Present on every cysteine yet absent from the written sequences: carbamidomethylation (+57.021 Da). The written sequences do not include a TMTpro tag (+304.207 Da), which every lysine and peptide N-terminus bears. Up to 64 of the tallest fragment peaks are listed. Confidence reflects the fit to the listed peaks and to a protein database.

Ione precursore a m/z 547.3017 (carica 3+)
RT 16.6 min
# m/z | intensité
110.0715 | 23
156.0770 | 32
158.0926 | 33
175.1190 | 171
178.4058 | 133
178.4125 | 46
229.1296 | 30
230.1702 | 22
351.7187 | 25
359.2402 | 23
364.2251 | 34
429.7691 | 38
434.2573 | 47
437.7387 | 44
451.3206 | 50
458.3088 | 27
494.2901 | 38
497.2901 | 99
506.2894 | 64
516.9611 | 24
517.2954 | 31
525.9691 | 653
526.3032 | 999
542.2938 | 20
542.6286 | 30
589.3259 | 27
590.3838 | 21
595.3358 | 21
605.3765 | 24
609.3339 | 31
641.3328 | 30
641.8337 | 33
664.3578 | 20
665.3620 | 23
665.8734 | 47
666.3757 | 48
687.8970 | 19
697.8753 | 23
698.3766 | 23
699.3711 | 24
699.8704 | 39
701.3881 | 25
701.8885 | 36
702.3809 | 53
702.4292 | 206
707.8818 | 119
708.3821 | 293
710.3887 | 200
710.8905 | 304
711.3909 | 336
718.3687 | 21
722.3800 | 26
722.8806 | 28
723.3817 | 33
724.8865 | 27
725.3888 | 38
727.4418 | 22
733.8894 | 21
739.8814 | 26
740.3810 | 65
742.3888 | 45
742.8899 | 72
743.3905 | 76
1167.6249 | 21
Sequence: SGGM(ox)ERPFVLAR
P(correct): 90%
Chemical formula: C65[13C]7H119N19[15N]2O20S; Matched intensity: 48%; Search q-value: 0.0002; Protein: Neutral alpha-glucosidase AB (GANAB, Q14697); Order not shown by the fragments: S1-G3
Assignments: 175.1190: y1 | 359.2402: y3 | 458.3088: y4 | 605.3765: y5 | 702.4292: y6 | 351.7187: y6++ | 429.7691: y7++ | 494.2901: y8++ | 506.2894: b3 | 641.3328: b9++ | 697.8753: b10++ | 158.0926: y1-NH3 | 229.1296: y2-NH3 | 589.3259: b4-CH4SO | 718.3687: b5-CH4SO | 724.8865: b11-NH3++ | 525.9691: precursor-CH4SO+++ | 526.3032: precursor-CH4SO+++ M+1 | 641.8337: b9++ M+1 | 698.3766: b10++ M+1 | 725.3888: b11-NH3++ M+1

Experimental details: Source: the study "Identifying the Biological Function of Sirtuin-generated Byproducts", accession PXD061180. Organism of origin: Homo sapiens. Sample details: strain: HCT116; material: cell lysate; extract: soluble fraction after 48-58 °C heat gradient; multiplexed treatments: water control, O-acetyl-ADP-ribose, ADP-ribose, nicotinamide, NAD, AMP (1 mM each). The proteins underwent trypsin digestion. Acquisition details: instrument Orbitrap Fusion Lumos, fragmentation HCD.